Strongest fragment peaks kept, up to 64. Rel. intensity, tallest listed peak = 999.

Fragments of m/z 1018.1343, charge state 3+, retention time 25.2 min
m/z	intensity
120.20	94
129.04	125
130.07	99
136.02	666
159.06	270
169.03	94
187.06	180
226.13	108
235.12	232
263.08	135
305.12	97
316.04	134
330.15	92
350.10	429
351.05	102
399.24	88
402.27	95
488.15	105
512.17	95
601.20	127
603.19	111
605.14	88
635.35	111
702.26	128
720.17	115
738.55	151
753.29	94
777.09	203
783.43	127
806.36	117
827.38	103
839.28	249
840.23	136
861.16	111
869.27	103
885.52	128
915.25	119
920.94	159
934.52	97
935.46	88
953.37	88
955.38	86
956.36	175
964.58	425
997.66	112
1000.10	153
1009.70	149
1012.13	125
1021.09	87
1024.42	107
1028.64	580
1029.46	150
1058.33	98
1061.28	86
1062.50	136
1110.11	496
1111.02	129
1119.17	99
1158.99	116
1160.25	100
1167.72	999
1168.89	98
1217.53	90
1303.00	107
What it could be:
#1 SVYVGNVDYGASAEELEAHFHGC[Carbamidomethyl]GTINR - 0.99
Formula: C131H194N38O45S
Explained intensity: 55%
Bond coverage: 14 of 27
Observed mass: 3051.381 Da
Peaks accounted for: {"1167.72": "y21++", "136.02": "immonium Y", "1028.64": "y19++", "1110.11": "y20++", "350.10": "b3", "964.58": "y17++", "159.06": "a2", "187.06": "b2", "920.94": "y16++", "1000.10": "y18++", "702.26": "b7-NH3 or y6-H2O", "885.52": "y15++", "1012.13": "precursor-H2O+++", "720.17": "y6", "635.35": "y11++", "603.19": "b6-NH3", "1303.00": "y24++", "488.15": "b5-H2O", "351.05": "b3 iso1", "402.27": "y3", "169.03": "b2-H2O", "120.20": "immonium F", "1217.53": "y22++", "1061.28": "y9 or b20-H2O++"}

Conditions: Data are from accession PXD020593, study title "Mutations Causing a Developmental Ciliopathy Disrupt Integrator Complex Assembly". Organisms in this study: Drosophila melanogaster and Homo sapiens. enzyme=trypsin. Measurements were performed with Orbitrap Fusion as the instrument. Fragment masses are of low resolution, good to about 0.5 m/z.